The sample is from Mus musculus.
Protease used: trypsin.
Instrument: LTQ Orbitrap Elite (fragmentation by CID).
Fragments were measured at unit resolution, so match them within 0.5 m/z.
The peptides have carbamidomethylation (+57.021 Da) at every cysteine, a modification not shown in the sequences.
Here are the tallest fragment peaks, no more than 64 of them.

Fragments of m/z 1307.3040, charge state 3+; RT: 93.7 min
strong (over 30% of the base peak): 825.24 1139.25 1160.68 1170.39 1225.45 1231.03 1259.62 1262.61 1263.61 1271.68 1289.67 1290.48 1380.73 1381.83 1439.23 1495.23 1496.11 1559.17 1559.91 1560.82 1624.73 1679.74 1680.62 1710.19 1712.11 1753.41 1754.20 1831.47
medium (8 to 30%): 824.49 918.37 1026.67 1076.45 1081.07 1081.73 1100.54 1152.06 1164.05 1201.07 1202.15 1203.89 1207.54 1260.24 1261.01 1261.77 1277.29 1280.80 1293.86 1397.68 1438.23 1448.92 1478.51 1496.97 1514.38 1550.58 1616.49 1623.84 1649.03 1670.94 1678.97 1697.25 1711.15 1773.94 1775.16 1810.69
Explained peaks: b30++ 1710.19, y24++ 1380.73, y26++ 1495.23, y30++ 1753.41, y27++ 1559.17, y10 1262.61, b10 1160.68, y21++ 1203.89, y19-H2O++ 1081.07, y22++ 1260.24, y28++ 1623.84, y29-H2O++ 1678.97, y14 1649.03, y25++ 1438.23
Rank 1: MVALMQEKNDLQLQVQSEADSLADAEERCDQ[Deamidated]LIK
How sure: doubtful
Other candidates: MVALMQEKNDLQLQ[Deamidated]VQSEADSLADAEERCDQLIK - doubtful; MVALMQEKNDLQ[Deamidated]LQVQSEADSLADAEERCDQLIK - doubtful
Measured neutral mass: 3918.890 Da